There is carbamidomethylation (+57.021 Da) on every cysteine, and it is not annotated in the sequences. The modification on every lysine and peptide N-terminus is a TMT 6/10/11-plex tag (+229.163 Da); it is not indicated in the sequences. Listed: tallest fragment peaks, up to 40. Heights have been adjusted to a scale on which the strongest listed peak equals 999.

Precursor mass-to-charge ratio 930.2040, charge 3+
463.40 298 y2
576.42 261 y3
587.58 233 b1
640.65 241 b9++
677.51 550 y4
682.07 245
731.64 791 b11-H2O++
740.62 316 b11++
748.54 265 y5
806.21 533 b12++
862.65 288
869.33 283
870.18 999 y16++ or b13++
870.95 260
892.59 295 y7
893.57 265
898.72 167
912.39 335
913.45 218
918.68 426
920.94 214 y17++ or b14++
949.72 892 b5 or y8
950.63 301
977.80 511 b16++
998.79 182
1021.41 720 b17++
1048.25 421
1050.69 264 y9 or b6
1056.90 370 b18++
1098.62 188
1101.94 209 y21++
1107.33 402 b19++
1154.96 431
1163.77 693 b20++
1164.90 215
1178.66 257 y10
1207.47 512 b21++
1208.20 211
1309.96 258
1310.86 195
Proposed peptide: KPPPATGTATVMQTGGSATLSK
Confidence: 0.99
Close rivals: -
Theoretical neutral mass: 2787.5773 Da; Precursor mass error: +4.6 ppm; Explained intensity: 67%; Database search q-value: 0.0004; Protein: Neuron navigator 1 (NAV1, Q8NEY1); Position in protein: 609-630; Species: Homo sapiens; Observed mass: 2787.590 Da

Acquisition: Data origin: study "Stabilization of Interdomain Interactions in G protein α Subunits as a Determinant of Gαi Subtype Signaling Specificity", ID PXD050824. The sample is from Homo sapiens. Protein digestion was performed with trypsin. Acquired on Orbitrap Fusion with CID. MS2 resolution: low (0.5 m/z tolerance).